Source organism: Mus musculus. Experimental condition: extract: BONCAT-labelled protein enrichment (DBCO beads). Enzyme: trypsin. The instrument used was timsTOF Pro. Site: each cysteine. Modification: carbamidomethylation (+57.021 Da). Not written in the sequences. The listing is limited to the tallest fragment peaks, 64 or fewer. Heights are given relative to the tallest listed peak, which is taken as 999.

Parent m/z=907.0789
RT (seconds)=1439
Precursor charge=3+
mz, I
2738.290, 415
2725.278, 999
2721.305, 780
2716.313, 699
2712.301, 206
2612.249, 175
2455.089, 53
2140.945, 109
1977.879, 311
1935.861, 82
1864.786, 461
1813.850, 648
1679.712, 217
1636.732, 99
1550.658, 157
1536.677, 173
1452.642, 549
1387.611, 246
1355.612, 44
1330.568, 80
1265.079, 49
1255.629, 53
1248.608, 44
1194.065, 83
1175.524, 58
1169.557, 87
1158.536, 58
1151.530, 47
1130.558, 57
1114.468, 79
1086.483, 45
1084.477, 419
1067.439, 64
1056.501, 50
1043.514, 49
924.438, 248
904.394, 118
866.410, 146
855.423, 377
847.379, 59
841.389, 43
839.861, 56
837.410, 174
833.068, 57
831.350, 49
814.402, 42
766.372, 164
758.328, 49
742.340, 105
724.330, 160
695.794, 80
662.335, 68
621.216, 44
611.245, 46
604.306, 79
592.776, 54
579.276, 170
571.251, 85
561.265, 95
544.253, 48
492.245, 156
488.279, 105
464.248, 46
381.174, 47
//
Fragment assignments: {"488.279": "y4", "766.372": "y6 +YD", "837.410": "y7 +A", "924.438": "y8 +S", "1084.477": "y9 +C", "1330.568": "y11 +M[Oxidation]V", "1387.611": "y12 +G", "1550.658": "y13 +Y", "839.861": "y15(2+) +GA", "904.394": "y16(2+) +E", "1864.786": "y17 +G", "1977.879": "y18 +I", "2140.945": "y19 +Y", "1114.468": "y20(2+) +S", "2455.089": "y22 +NL", "492.245": "b4", "579.276": "b5 +S", "742.340": "b6 +Y", "855.423": "b7 +I", "1169.557": "b11", "1536.677": "b14 +YGM[Oxidation]", "1067.439": "y9-NH3", "831.350": "y15-NH3(2+)", "561.265": "b5-H2O", "724.330": "b6-H2O", "1151.530": "b11-H2O", "1935.861": "b18-H2O", "464.248": "a4"}
Sequence: YTNLSYIGEGAYGM[Oxidation]VCSAYDNLNK
Estimated confidence: high, 99%
Next best: none in contention
Mods: oxidation on M14; Calculated monoisotopic mass: 2718.1942 Da; Mass error: +7.6 ppm; Precursor neutral mass: 2718.215 Da; Residues the ladder does not order: Y1-T2, N3-L4, G10-A11, Y19-D20, N21-K24